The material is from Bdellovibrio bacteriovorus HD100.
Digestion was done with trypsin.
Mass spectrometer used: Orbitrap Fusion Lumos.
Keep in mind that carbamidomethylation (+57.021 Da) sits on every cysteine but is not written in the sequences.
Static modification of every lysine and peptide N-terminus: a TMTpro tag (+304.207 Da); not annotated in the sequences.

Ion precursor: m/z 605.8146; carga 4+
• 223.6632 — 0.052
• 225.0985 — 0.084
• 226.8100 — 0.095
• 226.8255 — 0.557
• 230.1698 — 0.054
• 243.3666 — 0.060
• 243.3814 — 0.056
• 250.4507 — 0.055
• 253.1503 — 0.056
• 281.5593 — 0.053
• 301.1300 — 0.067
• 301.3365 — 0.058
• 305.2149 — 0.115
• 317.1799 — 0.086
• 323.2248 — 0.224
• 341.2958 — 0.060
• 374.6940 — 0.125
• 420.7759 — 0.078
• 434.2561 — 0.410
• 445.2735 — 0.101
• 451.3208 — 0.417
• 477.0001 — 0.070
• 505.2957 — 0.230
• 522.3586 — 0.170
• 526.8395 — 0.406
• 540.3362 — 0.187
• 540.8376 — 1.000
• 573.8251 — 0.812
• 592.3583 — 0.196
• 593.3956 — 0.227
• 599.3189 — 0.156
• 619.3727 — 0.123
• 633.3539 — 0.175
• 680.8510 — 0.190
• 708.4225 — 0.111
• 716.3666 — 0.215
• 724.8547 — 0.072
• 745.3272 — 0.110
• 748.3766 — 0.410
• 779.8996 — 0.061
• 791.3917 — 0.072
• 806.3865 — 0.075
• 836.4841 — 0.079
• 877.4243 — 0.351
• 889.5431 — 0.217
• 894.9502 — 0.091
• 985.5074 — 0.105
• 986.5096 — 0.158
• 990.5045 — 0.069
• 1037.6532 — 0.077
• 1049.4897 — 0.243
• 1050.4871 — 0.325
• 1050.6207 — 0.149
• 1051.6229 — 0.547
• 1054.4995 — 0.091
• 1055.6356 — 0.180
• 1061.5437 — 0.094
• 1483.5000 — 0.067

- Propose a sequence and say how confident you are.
  EAQDELAYHSHQNAAK (99%)

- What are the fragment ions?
  305.2149 -> cleaved tag; 434.2561 -> b1; 451.3208 -> y1; 505.2957 -> b2; 522.3586 -> y2; 593.3956 -> y3; 633.3539 -> b3; 724.8547 -> b10(2+); 748.3766 -> b4; 877.4243 -> b5; 990.5045 -> b6; 1061.5437 -> b7

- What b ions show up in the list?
  b1, b2, b3, b4, b5, b6, b7 and b10.

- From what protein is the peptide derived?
  Acetyl-CoA acyltransferase (Bd2070, Q6MLE2), residues 195 to 210.